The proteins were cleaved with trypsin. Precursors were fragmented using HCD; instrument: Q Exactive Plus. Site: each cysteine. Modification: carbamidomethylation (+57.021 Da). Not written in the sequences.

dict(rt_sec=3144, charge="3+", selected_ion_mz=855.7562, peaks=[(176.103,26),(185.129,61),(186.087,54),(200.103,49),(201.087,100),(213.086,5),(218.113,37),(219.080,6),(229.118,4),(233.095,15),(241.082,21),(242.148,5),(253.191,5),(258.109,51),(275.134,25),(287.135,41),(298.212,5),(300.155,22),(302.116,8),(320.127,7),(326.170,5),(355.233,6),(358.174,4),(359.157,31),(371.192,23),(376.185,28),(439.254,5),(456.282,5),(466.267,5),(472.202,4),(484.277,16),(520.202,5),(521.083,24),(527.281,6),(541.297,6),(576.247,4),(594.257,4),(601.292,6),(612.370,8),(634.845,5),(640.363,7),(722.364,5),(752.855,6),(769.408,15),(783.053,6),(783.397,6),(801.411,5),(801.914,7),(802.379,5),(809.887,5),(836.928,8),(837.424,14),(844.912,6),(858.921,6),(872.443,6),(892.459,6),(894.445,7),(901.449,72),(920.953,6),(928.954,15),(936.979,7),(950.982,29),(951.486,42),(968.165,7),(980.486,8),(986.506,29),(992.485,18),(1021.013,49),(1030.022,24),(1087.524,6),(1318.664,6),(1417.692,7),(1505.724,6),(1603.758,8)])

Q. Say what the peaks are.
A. [(218.113, "y2 +QA"), (275.134, "y3 +G"), (376.185, "y4 +T"), (594.257, "y6 +SM"), (185.129, "b2 +LA"), (298.212, "b3 +L"), (355.233, "b4 +G"), (484.277, "b5 +E"), (541.297, "b6 +G"), (640.363, "b7 +V"), (769.408, "b8 +E"), (634.845, "b12^2"), (801.411, "b15^2 +DFA"), (836.928, "b16^2 +A"), (901.449, "b17^2 +E"), (950.982, "b18^2 +V"), (986.506, "b19^2 +A"), (1030.022, "b20^2 +S"), (200.103, "y2-18"), (201.087, "y2-17"), (258.109, "y3-17"), (358.174, "y4-18"), (359.157, "y4-17"), (576.247, "y6-18"), (466.267, "b5-18"), (1021.013, "b20-18^2"), (456.282, "a5"), (612.370, "a7"), (186.087, "int(GQ)"), (219.080, "int(SM)"), (229.118, "int(VE)"), (233.095, "int(MT)"), (242.148, "int(ALG)"), (287.135, "int(TGQ)"), (300.155, "int(LGE)"), (302.116, "int(SMT-18)"), (320.127, "int(SMT)"), (371.192, "int(ALGE)"), (801.914, "b15^2 isotope"), (837.424, "b16^2 isotope"), (951.486, "b18^2 isotope")]

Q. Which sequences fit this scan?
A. LALGEGVEKKQDDFAAEVASMTGQA
Chance of being right: 99%

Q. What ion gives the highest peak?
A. m/z 201.087: y2-17, the last 2 residues (QA), charge 1+ after loss of ammonia.

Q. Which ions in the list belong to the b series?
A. b2, b3, b4, b5, b6, b7, b8, b12, b15, b16, b17, b18, b19 and b20.

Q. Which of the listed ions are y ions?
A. y2, y3, y4 and y6.

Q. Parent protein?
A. Elongation factor Ts (tsf, B8GWS2), residues 288 to 312.